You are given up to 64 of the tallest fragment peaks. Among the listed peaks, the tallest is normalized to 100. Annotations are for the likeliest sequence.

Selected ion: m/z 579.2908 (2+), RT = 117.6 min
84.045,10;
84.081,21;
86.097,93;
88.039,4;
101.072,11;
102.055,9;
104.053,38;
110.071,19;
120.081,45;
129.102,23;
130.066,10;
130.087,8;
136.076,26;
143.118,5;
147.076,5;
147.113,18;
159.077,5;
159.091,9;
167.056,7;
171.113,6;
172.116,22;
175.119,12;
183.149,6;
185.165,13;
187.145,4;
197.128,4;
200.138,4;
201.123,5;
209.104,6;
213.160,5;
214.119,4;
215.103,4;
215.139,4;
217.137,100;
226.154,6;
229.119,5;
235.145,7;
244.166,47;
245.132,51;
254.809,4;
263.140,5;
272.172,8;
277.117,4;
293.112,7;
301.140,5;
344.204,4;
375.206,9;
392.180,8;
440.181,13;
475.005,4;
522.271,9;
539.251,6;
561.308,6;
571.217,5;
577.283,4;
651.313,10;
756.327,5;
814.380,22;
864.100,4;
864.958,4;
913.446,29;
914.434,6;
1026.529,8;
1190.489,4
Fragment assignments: 217.137 = a2, 86.097 = imm. L/I, 245.132 = b2, 244.166 = y2, 120.081 = imm. F, 104.053 = imm. M, 913.446 = y7, 136.076 = imm. Y, 129.102 = y1-H2O, 814.380 = y6, 84.081 = imm. K-NH3, 147.113 = y1, 440.181 = YEF internal, 185.165 = LV-CO internal, 84.045 = imm. E-H2O, 651.313 = y5, 522.271 = y4, 375.206 = y3, 102.055 = imm. E, 392.180 = VYE internal, 130.087 = y1-NH3, 1026.529 = y8, 293.112 = YE internal, 235.145 = VY-CO internal, 226.154 = y2-H2O, 539.251 = VYEF internal, 263.140 = VY internal, 213.160 = LV internal, 277.117 = EF internal, 344.204 = b3
Peptide: MLVYEFMPK (prob. 99%)
Molecular formula: C55H84N10O13S2; Monoisotopic mass: 1156.5661 Da; Error: +0.8 ppm; Matched intensity: 75%; Bonds covered: 8 of 8; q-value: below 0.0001; Neutral mass: 1156.567 Da; Residues the ladder does not order: none

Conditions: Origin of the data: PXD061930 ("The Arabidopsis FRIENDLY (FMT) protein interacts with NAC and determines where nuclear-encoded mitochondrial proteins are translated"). Taxon: Arabidopsis thaliana. Experimental condition: material: seedlings; time: 8 days growth, 6 h biotin labelling; medium: liquid medium; extract: streptavidin-purified biotinylated proteins, on-bead trypsin digest. Protein digestion was performed with trypsin. These spectra were measured on Q Exactive Plus.